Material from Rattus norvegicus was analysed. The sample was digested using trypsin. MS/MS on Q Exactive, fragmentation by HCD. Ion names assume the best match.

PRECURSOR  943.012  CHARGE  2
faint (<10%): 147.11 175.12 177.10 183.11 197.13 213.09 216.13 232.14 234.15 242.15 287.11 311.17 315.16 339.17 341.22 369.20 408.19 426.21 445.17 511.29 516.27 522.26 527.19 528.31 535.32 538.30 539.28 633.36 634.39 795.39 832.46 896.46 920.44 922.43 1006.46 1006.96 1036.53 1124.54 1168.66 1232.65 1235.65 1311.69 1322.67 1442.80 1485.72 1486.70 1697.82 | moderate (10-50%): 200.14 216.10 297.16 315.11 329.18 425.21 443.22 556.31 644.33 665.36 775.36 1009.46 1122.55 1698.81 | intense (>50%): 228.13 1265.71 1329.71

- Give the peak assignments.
  1329.71 [y(12)], 1265.71 [y(12)-CH4SO], 228.13 [b(2)], 200.14 [a(2)], 556.31 [b(5)], 665.36 [y(12)^2], 425.21 [b(4)-H2O], 216.10 [int SQ], 443.22 [b(4)], 297.16 [b(3)-H2O], 329.18 [int LSQ], 1232.65 [y(11)], 539.28 [b(5)-NH3], 315.16 [b(3)], 633.36 [y(12)-CH4SO^2], 528.31 [a(5)], 1442.80 [y(13)], 634.39 [int PPVQIV], 216.13 [y(2)-H2O], 1311.69 [y(12)-H2O], 1168.66 [y(11)-CH4SO], 535.32 [int PPVQI], 795.39 [y(7)], 311.17 [int LSQ-H2O], 147.11 [y(1)], 1036.53 [y(9)], 341.22 [int VQI], 538.30 [b(5)-H2O], 832.46 [b(8)-NH3], 234.15 [y(2)], 242.15 [int QL], 197.13 [int PV]

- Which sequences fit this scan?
  NLSQLPPVQIVM(ox)DSLSK - almost certain

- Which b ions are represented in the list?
  b2, b3, b4 and b5.

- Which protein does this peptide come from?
  Hydroxyacid-oxoacid transhydrogenase, mitochondrial (Adhfe1, Q4QQW3), residues 83 to 99.

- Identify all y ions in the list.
  y1, y2, y7, y9, y11, y12 and y13.